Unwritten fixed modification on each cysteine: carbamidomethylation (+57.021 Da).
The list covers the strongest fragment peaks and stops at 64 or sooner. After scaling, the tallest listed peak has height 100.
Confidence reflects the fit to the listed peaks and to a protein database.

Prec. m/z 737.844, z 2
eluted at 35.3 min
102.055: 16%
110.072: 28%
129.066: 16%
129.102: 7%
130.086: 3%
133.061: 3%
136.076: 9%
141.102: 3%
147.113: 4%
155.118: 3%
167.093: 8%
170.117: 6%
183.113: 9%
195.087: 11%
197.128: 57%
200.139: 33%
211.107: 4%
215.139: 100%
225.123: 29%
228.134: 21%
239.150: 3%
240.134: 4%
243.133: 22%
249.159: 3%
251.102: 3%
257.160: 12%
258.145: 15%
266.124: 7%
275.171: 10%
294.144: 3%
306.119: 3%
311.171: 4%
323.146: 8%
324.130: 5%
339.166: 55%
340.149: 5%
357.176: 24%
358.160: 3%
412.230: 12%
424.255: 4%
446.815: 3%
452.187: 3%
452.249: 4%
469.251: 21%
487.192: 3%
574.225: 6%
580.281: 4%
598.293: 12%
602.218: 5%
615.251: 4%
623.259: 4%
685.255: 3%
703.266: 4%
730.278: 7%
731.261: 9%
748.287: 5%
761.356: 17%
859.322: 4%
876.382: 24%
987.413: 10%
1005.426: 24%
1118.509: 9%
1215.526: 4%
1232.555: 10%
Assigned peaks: 147.11 y1 +K; 275.17 y2 +Q; 412.23 y3 +H; 469.25 y4 +G; 598.29 y5 +E; 761.36 y6 +Y; 876.38 y7 +D; 1005.43 y8 +Q(+0.98); 1118.51 y9 +L; 1232.56 y10 +N; 243.13 b2 +EI; 357.18 b3 +N; 129.10 y1-H2O; 130.09 y1-NH3; 257.16 y2-H2O; 258.15 y2-NH3; 580.28 y5-H2O; 987.41 y8-H2O; 1215.53 y10-NH3; 225.12 b2-H2O; 339.17 b3-H2O; 340.15 b3-NH3; 452.25 b4-H2O; 102.06 a1; 215.14 a2; 167.09 int GH-CO; 195.09 int GH; 200.14 int IN-CO; 228.13 int IN; 266.12 int HQ; 306.12 int EGH-H2O; 323.15 int GHQ; 324.13 int EGH; 358.16 int LQ(+0.98)D; 452.19 int EGHQ; 487.19 int YEGH; 110.07 imm. H; 136.08 imm. Y
Candidate peptides:
1. EINLQ(+0.98)DYEGHQK (99%)
Mods: deamidation on Q5
Elemental formula: C63H95N17O24
Theoretical neutral mass: 1473.6736 Da
Bond coverage: 10 of 11
Measured neutral mass: 1473.673 Da
Residues whose order the peaks leave open: E1-I2

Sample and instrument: The sample derives from Mus musculus. Recorded for this sample: strain: CD1; material: plasma; extract: heparin-bound fraction; health: normal pancreas. Protein cleavage by trypsin. The mass spectrometer used for acquisition was Q Exactive.